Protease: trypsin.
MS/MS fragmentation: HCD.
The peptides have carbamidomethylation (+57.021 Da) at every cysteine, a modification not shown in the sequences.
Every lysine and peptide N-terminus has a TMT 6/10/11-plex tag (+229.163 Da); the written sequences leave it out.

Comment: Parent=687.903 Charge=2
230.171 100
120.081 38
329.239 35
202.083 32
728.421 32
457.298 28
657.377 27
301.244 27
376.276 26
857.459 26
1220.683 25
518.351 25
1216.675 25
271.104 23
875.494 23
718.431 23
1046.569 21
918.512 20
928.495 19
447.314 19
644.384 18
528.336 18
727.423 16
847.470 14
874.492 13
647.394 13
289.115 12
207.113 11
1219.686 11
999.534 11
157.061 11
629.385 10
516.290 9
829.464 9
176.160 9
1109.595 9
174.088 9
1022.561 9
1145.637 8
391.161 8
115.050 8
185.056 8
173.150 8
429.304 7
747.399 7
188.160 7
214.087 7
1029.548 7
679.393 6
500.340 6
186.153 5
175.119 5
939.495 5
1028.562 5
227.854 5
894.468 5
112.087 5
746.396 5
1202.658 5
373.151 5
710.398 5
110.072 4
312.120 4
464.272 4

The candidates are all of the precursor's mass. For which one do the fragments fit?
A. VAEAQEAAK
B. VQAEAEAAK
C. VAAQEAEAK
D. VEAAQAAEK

B fits best. Matched b and y ions per candidate: 10 for A, 16 for B, 8 for C and 6 for D.

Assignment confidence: secure
Identified fragments:
  376.276 y1
  447.314 y2
  518.351 y3
  647.394 y4
  718.431 y5
  847.470 y6
  918.512 y7
  1046.569 y8
  329.239 b1
  457.298 b2
  528.336 b3
  657.377 b4
  728.421 b5
  857.459 b6
  928.495 b7
  999.534 b8
  629.385 y4-H2O
  829.464 y6-H2O
  1028.562 y8-H2O
  1029.548 y8-NH3
  710.398 b5-H2O
  301.244 a1
  429.304 a2
  500.340 a3
  679.393 precursor-NH3^2
  230.171 whole tag